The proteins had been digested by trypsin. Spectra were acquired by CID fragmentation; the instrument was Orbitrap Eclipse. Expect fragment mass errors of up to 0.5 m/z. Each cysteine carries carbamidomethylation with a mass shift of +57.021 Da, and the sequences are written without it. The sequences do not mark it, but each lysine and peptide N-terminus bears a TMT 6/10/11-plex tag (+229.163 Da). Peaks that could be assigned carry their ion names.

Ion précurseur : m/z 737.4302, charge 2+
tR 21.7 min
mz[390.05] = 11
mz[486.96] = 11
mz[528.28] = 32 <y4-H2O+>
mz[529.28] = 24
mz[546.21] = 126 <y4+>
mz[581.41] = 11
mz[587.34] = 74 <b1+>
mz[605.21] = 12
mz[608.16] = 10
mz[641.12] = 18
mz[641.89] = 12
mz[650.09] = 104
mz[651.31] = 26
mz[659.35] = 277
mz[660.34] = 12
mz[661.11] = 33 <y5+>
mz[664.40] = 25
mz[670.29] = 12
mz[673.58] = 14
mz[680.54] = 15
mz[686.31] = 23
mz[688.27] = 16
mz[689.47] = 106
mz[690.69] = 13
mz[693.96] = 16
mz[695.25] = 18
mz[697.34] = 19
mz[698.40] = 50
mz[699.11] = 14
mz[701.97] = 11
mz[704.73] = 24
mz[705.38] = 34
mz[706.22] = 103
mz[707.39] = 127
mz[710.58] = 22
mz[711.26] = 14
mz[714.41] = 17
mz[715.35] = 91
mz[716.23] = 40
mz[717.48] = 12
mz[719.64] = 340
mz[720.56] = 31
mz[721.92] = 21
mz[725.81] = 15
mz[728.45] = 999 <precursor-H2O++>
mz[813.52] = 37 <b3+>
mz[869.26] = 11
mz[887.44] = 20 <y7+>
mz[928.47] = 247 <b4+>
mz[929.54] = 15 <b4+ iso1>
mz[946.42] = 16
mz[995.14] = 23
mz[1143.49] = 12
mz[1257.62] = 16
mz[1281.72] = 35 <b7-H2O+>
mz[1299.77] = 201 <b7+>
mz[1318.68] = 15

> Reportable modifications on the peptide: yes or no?
No.

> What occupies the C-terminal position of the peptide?
Arginine (R).

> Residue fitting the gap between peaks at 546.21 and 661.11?
Gap 114.90: aspartate (D), residue mass 115.03.

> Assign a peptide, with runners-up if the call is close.
KPEDTNRR (prob. 95%)

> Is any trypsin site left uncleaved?
Missed sites: 1, after R7.